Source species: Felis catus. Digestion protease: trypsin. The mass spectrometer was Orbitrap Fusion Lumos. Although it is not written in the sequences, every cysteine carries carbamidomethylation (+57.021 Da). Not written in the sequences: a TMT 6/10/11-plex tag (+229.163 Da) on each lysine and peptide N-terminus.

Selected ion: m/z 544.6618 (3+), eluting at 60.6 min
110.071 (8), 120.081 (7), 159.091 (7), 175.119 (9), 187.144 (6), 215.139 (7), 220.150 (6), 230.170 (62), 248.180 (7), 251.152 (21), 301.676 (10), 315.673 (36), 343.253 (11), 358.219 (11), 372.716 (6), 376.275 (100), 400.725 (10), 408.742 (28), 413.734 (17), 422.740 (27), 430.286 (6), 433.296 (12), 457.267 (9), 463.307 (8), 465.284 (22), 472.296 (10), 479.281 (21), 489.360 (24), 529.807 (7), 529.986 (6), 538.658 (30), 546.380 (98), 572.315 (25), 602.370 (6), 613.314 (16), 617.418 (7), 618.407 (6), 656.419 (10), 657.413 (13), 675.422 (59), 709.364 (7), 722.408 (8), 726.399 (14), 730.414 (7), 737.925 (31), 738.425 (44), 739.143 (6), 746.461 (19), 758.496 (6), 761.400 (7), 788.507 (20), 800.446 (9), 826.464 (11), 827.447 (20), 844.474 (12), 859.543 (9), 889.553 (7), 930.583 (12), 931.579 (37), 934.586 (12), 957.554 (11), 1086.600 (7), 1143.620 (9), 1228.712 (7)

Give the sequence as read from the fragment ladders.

Since the precursor at m/z 544.6618 has charge 3+, its neutral mass is 1630.964 Da.

y ions read from the C-terminal end; the starting point is water plus a proton (19.018):
y1 376.275: +357.257 = K(+229.16)
y2 489.360: +113.085 = L/I
y3 546.380: +57.020 = G
y4 675.422: +129.042 = E
y5 788.507: +113.085 = L/I
y6 889.553: +101.046 = T
Step from the last y ion to MH+: 742.42 = an unread stretch

b ladder, starting at 1.007 for a proton, read from the N-terminus:
b? 844.474: +843.467 = an unread stretch
b? 957.554: +113.080 = L/I
b? 1086.600: +129.046 = E
b? 1143.620: +57.020 = G
Gap between the last b ion and the whole peptide (MH+, less water): 470.34 = a gap that may be K(+229.16) + L/I (this step gives no order)

From these steps alone: [742.42 Da]TLEGLK. L is written for L/I.

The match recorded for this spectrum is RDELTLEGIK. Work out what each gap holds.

(+229.16)-RDEL weighs 742.418, for the gap of 742.42.
The peptide's calculated mass is 1630.966 Da.

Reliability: 99%
Fragment assignments: int(LT-28) = 187.144 | int(LT) = 215.139 | tag ion = 230.170 | b2^2 = 251.152 | b3^2 = 315.673 | y1 = 376.275 | b5-18^2 = 413.734 | b5^2 = 422.740 | int(ELTL) = 457.267 | b6^2 = 479.281 | y2 = 489.360 | prec-18^3 = 538.658 | y3 = 546.380 | b8^2 = 572.315 | b3-17 = 613.314 | y4-18 = 657.413 | y4 = 675.422 | b4-17 = 726.399 | y5 = 788.507 | b5-18 = 826.464 | b5-17 = 827.447 | b5 = 844.474 | y6 = 889.553 | b6 = 957.554 | b7 = 1086.600 | b8 = 1143.620